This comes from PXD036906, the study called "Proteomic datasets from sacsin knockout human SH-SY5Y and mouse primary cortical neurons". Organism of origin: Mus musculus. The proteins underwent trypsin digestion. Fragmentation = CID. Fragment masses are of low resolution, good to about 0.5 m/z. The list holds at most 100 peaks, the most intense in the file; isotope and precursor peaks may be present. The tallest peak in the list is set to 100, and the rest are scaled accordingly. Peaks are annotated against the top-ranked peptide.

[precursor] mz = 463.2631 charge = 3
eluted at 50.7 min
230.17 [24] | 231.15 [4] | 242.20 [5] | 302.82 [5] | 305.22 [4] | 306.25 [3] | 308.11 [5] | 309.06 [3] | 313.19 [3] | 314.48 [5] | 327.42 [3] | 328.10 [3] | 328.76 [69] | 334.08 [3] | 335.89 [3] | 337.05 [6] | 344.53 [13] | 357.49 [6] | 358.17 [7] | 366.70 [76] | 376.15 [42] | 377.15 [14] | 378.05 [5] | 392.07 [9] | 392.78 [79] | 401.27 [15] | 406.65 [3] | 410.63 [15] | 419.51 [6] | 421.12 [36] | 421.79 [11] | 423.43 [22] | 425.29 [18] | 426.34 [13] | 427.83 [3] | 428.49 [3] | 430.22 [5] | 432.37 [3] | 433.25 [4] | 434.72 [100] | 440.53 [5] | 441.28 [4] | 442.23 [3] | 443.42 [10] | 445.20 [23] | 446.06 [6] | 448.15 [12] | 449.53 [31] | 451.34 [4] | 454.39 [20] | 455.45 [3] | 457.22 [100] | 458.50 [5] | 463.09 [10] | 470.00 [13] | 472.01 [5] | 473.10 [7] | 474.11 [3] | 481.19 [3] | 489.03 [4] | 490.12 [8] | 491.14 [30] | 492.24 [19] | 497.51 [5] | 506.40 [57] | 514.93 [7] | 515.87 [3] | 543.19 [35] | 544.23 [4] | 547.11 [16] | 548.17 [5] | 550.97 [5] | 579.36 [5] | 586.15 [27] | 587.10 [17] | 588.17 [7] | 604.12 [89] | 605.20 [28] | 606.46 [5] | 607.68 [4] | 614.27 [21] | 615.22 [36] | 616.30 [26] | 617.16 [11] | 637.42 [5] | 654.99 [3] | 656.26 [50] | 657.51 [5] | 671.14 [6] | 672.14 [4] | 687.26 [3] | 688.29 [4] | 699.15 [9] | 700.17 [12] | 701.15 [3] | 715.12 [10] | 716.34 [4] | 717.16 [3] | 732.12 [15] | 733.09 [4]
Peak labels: p-H2O(3+) 457.22, y6 604.12, b5(2+) 392.78, y7(2+) 366.70, b4 656.26, b6(2+) 421.12, b3 543.19, b7(2+) 449.53, y6 iso1 605.20, y8(2+) 423.43, y5 547.11, y7 732.12, y4 490.12, y5 iso1 548.17, b2 430.22, y7 iso1 733.09
Proposed peptides:
* [TMT6plex]-AELLQGGDSLR [very strong, 99%]
PTMs: a TMT 6/10/11-plex tag on the N-terminus
Elemental formula: C56[13C]4H103N16[15N]O20
Mass error: +0.4 ppm
Matched intensity: 39%
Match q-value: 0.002
Protein match: Vesicle transport protein SEC20 (Bnip1, Q6QD59)
Species: Mus musculus
Observed mass: 1386.767 Da
Residues the ladder does not order: A1-E2, D8-R11